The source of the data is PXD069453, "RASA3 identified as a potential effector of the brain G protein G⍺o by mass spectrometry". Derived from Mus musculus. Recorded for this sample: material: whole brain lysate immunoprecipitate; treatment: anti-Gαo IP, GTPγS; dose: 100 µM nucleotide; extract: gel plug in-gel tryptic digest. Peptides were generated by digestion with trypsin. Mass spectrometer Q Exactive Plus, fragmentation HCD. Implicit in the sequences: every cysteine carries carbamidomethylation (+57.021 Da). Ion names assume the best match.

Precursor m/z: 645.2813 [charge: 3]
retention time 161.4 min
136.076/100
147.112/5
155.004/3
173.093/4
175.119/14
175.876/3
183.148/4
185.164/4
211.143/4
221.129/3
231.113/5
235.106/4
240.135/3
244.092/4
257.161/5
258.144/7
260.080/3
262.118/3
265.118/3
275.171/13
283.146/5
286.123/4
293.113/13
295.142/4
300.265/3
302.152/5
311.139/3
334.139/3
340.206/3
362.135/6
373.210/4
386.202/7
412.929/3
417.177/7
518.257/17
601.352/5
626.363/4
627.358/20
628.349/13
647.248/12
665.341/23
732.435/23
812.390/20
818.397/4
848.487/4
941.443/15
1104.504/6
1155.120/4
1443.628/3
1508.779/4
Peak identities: {"y1+ +K": 147.112, "y2+ +Q": 275.171, "y4+ +NE": 518.257, "y6+ +FF": 812.390, "y7+ +E": 941.443, "y8+ +Y": 1104.504, "y2-H2O+": 257.161, "y2-NH3+": 258.144, "y3-H2O+": 386.202, "b3-H2O+": 362.135, "internal AT": 173.093, "internal NE": 244.092, "internal FN": 262.118, "internal YE-CO": 265.118, "internal FY-CO": 283.146, "internal YE": 293.113, "internal FF": 295.142, "internal FY": 311.139, "imm. Y": 136.076}
Likeliest peptide: ESYMATFYEFFNEQK
Estimated confidence: 90%
Other possibilities: none found
Mods: none
Mass error: -1.0 ppm
Share of listed intensity explained: 55%
Bond coverage: 6 of 14
Species: Mus musculus